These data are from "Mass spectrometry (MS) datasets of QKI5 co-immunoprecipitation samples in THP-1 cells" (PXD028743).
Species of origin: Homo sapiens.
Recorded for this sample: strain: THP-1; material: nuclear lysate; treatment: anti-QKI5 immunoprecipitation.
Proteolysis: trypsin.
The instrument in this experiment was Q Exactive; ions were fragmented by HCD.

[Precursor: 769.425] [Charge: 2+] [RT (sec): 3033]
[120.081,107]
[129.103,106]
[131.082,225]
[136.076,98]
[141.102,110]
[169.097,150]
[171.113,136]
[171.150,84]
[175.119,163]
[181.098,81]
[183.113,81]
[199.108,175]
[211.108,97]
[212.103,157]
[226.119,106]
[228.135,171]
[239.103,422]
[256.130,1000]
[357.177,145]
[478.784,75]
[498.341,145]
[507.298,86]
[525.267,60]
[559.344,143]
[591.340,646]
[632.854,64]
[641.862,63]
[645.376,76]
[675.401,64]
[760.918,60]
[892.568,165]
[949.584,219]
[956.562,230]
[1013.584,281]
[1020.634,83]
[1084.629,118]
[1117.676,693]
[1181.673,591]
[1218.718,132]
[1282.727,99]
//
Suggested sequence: (+57.02)-TPTPAGPTIM(+15.99)PLIR
Reliability: 45%
Peak assignments: y1+ = 175.119, y4+ = 498.341, y5+ = 645.376, y8+ = 956.562, y8++ = 478.784, y9+ = 1013.584, y9++ = 507.298, y10+ = 1084.629, y11+ = 1181.673, y11++ = 591.340, y12+ = 1282.727, y12++ = 641.862, b2+ = 256.130, b3+ = 357.177, b5+ = 525.267, y8-CH4SO+ = 892.568, y9-CH4SO+ = 949.584, y11-CH4SO+ = 1117.676, y11-CH4SO++ = 559.344, y12-CH4SO+ = 1218.718, y12-H2O++ = 632.854, a1+ = 131.082, a2+ = 228.135, precursor-NH3++ = 760.918, PA-CO internal = 141.102, PA internal = 169.097, PT-CO internal = 171.113, PT-H2O internal = 181.098, PT internal = 199.108, PAG internal = 226.119